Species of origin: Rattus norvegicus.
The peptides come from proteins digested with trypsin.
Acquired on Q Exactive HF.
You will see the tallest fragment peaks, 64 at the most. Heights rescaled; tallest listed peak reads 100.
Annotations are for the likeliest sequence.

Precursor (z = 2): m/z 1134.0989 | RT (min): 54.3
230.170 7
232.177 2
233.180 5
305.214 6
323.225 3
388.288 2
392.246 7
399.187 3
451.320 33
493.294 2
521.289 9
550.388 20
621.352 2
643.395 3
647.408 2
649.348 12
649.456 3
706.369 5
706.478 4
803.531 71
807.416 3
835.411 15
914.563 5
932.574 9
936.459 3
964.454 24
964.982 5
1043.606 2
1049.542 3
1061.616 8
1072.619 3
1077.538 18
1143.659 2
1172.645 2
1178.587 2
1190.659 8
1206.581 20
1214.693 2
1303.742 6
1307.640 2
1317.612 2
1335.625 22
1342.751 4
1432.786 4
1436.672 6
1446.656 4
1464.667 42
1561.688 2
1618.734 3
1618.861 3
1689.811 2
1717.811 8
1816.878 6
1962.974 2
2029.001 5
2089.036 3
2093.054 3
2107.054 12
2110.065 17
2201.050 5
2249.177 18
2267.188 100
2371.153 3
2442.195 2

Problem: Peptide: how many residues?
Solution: 15 amino acid residues.

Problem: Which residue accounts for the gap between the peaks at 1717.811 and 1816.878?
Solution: Observed difference: 99.067. Matching residue: valine (V). Residue mass: 99.068.

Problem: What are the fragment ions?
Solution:
2267.188 → prec
803.531 → y5
1464.667 → b10
451.320 → y1
964.454 → b6
1335.625 → b9
550.388 → y2
1206.581 → b8
1077.538 → b7
835.411 → b5
649.348 → b3
521.289 → b2
932.574 → y6
1717.811 → b13
1061.616 → y7
1190.659 → y8
392.246 → b1
1816.878 → b14
1303.742 → y9
305.214 → cleaved tag
1436.672 → a10
914.563 → y6-H2O
706.369 → b4
1446.656 → b10-H2O
1432.786 → y10
706.478 → y4
936.459 → a6
649.456 → y3
1618.734 → b12
807.416 → a5
1049.542 → a7
1618.861 → y12
1317.612 → b9-H2O
621.352 → a3
1043.606 → y7-H2O
1178.587 → a8
1689.811 → a13
493.294 → a2
1172.645 → y8-H2O

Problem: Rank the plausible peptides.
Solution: (+304.21)-SEQGEELEEEPGVVK(+304.21)
Conf.: confident

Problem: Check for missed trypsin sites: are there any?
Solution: None were missed.